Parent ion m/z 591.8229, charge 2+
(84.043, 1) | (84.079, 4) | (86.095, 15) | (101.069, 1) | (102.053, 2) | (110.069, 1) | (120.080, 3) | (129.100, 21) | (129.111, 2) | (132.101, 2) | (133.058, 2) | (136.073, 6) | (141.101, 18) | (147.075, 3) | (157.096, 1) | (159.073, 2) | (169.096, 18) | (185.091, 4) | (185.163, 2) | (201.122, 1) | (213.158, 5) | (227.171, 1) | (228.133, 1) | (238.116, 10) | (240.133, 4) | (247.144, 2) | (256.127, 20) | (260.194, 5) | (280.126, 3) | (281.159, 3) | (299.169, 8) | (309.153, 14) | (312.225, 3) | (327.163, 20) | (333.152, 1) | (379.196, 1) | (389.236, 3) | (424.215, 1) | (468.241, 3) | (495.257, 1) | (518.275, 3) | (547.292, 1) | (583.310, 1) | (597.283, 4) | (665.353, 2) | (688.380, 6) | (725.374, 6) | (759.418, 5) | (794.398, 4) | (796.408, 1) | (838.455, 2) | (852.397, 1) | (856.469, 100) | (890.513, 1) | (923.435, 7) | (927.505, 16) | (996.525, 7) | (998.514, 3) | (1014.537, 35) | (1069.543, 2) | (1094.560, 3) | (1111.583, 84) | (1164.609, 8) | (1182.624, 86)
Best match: APSAPAGLEEKL (prob. 0.99)
PTMs: none
Elemental formula: C52H87N13O18
Explained intensity: 86%
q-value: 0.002
Neutral mass: 1181.631 Da
Residues the ladder does not order: G7-L8
Peak identities: 856.469 = y8, 1182.624 = precursor, 1111.583 = y11, 1014.537 = y10, 327.163 = b4, 256.127 = b3, 141.101 = a2, 169.096 = b2, 927.505 = y9, 86.095 = immonium L/I, 309.153 = b4-H2O, 238.116 = b3-H2O, 299.169 = a4, 996.525 = y10-H2O, 923.435 = b10, 688.380 = y6, 260.194 = y2, 759.418 = y7, 84.079 = immonium K-NH3, 597.283 = PAGLEE internal, 240.133 = APA internal, 794.398 = b9, 185.091 = PS internal, 468.241 = PAGLE internal, 518.275 = y4, 389.236 = y3, 1094.560 = y11-NH3, 665.353 = b8, 838.455 = y8-H2O, 132.101 = y1, 159.073 = SA internal, 102.053 = immonium E, 157.096 = PS-CO internal, 424.215 = b5, 228.133 = a3, 495.257 = b6, 547.292 = y11-H2O++, 84.043 = immonium E-H2O

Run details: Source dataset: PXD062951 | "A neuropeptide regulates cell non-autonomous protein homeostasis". Source organism: Caenorhabditis elegans. Frozen worm pellets homogenized in 90:9:1 methanol/water/acetic acid, sonicated, delipidated with hexane, size-exclusion filtered (>700 Da) and C18 desalted; peptidomics on a Q Exactive. Sample details: material: whole worms (adult hermaphrodites); time: day 2 of adulthood; medium: liquid culture with E. coli OP50; extract: methanol/water/acetic acid peptide extract, delipidated, size-excluded, C18 desalted. Data were acquired on peptides that had not been treated with a protease. Acquisition instrument: Q Exactive.